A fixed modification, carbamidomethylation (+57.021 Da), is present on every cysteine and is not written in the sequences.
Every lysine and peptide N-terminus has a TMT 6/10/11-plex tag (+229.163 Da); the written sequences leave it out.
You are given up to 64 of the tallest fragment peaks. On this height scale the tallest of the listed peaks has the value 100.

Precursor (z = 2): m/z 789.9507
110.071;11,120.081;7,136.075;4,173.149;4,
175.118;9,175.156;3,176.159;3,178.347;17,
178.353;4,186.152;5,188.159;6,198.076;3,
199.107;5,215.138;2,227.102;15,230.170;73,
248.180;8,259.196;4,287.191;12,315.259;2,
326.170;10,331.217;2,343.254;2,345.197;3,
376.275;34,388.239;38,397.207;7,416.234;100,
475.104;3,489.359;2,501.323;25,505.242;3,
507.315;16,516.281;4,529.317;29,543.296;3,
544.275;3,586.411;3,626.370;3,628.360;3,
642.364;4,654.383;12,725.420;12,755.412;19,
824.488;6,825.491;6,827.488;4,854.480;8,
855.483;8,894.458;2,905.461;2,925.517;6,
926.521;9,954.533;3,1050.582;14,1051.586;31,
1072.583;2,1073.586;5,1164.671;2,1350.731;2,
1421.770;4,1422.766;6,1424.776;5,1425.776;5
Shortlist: {"GEIPEVAFMK": "99%"}
Mods: only the fixed ones
Molecular formula: C67[13C]8H121N13[15N]2O19S
Calculated monoisotopic mass: 1577.8893 Da
Precursor error: -1.6 ppm
Intensity explained: 70%
Bond coverage: 9 of 9
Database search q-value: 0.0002
Neutral mass: 1577.887 Da
Residues whose order the peaks leave open: none
Assignments: 120.081 (imm F), 199.107 (internal PE-CO), 227.102 (internal PE), 230.170 (whole tag), 259.196 (a(1)), 287.191 (b(1)), 326.170 (internal PEV), 376.275 (y(1)), 388.239 (a(2)), 397.207 (internal PEVA), 416.234 (b(2)), 501.323 (a(3)), 507.315 (y(2)), 529.317 (b(3)), 544.275 (internal PEVAF), 626.370 (b(4)), 654.383 (y(3)), 725.420 (y(4)), 755.412 (b(5)), 824.488 (y(5)), 854.480 (b(6)), 855.483 (b(6) 13C), 925.517 (b(7)), 1050.582 (y(7)), 1072.583 (b(8))

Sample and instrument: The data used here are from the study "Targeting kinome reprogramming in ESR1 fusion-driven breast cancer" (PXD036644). Organisms in this study: Homo sapiens and Mus musculus. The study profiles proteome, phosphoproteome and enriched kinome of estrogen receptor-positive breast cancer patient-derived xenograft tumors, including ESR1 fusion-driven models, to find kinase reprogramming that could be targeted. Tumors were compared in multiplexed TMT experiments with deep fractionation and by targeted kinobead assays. Experimental condition: material: patient-derived xenograft tumor; clinical group: ER-positive breast cancer; fraction: 04. Enzyme: trypsin. Fragment spectra were generated by HCD and measured on LTQ Orbitrap.